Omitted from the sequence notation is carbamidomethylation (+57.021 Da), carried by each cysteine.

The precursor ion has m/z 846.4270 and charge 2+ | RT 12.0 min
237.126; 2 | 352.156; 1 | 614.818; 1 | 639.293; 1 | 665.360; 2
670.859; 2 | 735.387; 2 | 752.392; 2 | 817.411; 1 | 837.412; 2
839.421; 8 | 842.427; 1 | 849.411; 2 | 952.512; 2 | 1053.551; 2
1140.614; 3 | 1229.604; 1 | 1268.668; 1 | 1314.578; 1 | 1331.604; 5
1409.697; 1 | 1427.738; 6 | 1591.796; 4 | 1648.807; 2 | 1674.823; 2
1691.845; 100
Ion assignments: 665.360 y6, 752.392 y7 +S, 839.421 y8 +S, 952.512 y9 +L, 1053.551 y10 +T, 670.859 y13++ +LSS, 1427.738 y14 +S, 352.156 b3 +TYS, 639.293 b6 +LSS, 1409.697 y14-H2O, 237.126 a2, 837.412 prec-H2O++, 1691.845 prec
Putative peptide: TYSLSSTLSSSSSTRK (90%)
Molecular formula: C69H118N20O29; Calculated monoisotopic mass: 1690.8374 Da; Matched intensity: 83%; From protein: Cyclin-T1 (Ccnt1, Q9QWV9); Location: 557-572; Species: Mus musculus; Observed mass: 1690.839 Da; Stretches of unproven order: T1-Y2, L4-S6, S11-K16

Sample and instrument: The sample derives from Mus musculus. Brain tissue sonicated in urea/SDS lysis buffer, lipid and nucleic acid removal, pre-clearing, enrichment of azide-labelled proteins on DBCO agarose beads, digestion, desalting; nanoElute C18 25 cm, 32 min gradient, timsTOF Pro DDA-PASEF. Recorded for this sample: extract: BONCAT-labelled protein enrichment (DBCO beads). Protease used: trypsin. Acquired on timsTOF Pro.